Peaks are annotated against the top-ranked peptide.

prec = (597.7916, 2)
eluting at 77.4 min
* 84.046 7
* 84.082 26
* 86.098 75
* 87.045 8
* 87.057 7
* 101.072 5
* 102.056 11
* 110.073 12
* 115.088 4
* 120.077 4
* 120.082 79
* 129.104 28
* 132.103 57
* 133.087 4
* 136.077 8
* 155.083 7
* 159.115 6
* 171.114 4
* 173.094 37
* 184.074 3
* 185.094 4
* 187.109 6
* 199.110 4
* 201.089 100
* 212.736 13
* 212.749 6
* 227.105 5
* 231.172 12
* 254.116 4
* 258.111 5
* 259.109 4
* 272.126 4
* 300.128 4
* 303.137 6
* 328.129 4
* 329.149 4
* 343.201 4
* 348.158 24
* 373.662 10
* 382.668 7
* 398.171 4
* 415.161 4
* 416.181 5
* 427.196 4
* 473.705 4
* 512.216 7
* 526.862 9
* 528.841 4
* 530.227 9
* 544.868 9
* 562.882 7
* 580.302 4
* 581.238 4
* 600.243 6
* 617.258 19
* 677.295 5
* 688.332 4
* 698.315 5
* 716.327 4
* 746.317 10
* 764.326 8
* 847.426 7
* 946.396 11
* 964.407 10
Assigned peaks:
  132.103 y1 +L
  231.172 y2 +V
  847.426 y9
  201.089 b2 +AE
  348.158 b3 +F
  964.407 b10
  946.396 b10-H2O
  173.094 a2
  159.115 internal SV-CO
  185.094 internal PS
  187.109 internal SV
  254.116 internal PSS-H2O
  259.109 internal GSN
  272.126 internal PSS
  329.149 internal PSSG
  416.181 internal PSSGS
  530.227 internal PSSGSN
  84.046 imm(E-H2O)
  86.098 imm(L/I)
  87.057 imm(N)
  102.056 imm(E)
  120.082 imm(F)
Peptide matches:
  AEFPSSGSNSVL, probability 90%
Mods: none
Molecular formula: C51H79N13O20
Bonds covered: 4 of 11
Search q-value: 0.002
Protein match: AT-rich interactive domain-containing protein 4B (ARID4B, Q4LE39)
Protein positions: 1009-1020
Protein's organism: Homo sapiens
Measured neutral mass: 1193.569 Da
Residues whose order the peaks leave open: A1-E2, P4-S10

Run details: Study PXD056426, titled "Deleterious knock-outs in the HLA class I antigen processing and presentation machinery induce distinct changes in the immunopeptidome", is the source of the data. Source organism: Homo sapiens. The peptides were analyzed without enzymatic digestion. Fragmentation by HCD; spectra measured on Q Exactive HF.